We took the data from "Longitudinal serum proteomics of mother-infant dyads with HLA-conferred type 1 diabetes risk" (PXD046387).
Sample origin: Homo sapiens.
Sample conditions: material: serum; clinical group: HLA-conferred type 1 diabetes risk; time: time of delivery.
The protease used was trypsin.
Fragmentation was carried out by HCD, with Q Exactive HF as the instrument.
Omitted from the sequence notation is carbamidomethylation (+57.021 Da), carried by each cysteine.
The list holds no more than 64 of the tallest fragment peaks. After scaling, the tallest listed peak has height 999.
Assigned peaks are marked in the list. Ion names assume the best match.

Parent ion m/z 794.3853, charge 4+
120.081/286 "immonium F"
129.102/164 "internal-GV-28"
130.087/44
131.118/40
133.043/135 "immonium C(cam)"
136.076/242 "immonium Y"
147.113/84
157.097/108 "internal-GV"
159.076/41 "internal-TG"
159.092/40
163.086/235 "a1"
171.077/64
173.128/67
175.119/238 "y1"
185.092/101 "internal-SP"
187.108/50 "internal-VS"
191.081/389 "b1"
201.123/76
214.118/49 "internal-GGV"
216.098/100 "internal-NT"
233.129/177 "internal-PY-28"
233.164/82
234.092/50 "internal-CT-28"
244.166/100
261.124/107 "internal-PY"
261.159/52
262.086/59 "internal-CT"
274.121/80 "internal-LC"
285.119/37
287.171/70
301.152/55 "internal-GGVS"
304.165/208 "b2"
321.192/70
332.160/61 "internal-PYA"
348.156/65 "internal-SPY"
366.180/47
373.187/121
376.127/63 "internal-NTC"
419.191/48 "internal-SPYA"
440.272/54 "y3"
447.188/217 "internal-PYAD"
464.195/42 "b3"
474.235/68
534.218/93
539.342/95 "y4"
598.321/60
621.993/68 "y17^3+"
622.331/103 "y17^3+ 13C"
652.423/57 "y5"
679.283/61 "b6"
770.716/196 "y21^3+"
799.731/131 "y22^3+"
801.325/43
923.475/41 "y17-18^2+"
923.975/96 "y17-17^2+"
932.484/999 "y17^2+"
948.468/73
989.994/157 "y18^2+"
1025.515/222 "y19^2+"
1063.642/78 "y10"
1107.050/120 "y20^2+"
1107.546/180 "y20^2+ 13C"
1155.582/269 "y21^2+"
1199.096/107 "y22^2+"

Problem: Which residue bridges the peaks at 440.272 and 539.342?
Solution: Gap: 99.070 | Match: valine (V) | Residue mass: 99.068

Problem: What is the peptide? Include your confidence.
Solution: (+43.01)-FLCTGGVSPYADPNTCRGDSGGPLIVHKR
Est. probability: 0.90
Lower-ranked matches: none close

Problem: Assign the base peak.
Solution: m/z 932.484 is identified as y17^2+, representing the last 17 residues (PNTCRGDSGGPLIVHKR), charge 2+.

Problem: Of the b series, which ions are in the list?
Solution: b1, b2, b3 and b6.

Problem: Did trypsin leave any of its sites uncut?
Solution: Missed sites: 2, after R17 and K28.